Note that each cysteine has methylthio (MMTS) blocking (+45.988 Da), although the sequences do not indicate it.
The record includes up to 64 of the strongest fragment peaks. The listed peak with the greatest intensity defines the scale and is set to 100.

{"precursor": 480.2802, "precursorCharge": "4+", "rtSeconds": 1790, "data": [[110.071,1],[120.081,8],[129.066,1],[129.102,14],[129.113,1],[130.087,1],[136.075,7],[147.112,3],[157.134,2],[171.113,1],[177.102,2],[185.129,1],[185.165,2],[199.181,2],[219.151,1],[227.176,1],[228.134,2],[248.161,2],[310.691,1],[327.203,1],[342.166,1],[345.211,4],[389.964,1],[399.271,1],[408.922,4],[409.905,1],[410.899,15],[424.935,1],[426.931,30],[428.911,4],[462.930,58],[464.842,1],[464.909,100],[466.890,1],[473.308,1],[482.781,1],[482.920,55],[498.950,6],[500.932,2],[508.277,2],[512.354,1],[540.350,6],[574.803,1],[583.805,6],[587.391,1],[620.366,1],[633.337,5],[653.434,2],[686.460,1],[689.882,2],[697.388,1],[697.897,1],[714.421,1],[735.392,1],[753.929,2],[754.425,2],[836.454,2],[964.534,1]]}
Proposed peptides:
#1 KAGVAILVSDKTDFKPTK (prob. 0.90)
Mods: none
Formula: C87H148N22O26
Calculated mass: 1917.0935 Da
Cleavages seen: 11 of 17
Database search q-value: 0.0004
Source protein: LINE-1 retrotransposable element ORF2 protein (O00370)
Location: 71-88
Labelled peaks: 120.081: b3-H2O(2+); 129.102: y1-H2O; 130.087: y1-NH3; 147.112: y1; 248.161: y2; 310.691: y5(2+); 327.203: y3-H2O; 345.211: y3; 473.308: y4; 482.781: y8(2+); 512.354: a6; 540.350: b6; 574.803: y10-H2O(2+); 583.805: y10(2+); 620.366: y5; 633.337: y11(2+); 653.434: b7; 689.882: y12(2+); 735.392: y6; 836.454: y7; 964.534: y8

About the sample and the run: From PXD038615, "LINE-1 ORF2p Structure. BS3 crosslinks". The origin of the sample is Homo sapiens. Recorded for this sample: material: purified full-length ORF2p protein; treatment: BS3 cross-linker. Enzymatic digestion was performed using trypsin. Instrument: Orbitrap Exploris 480, HCD.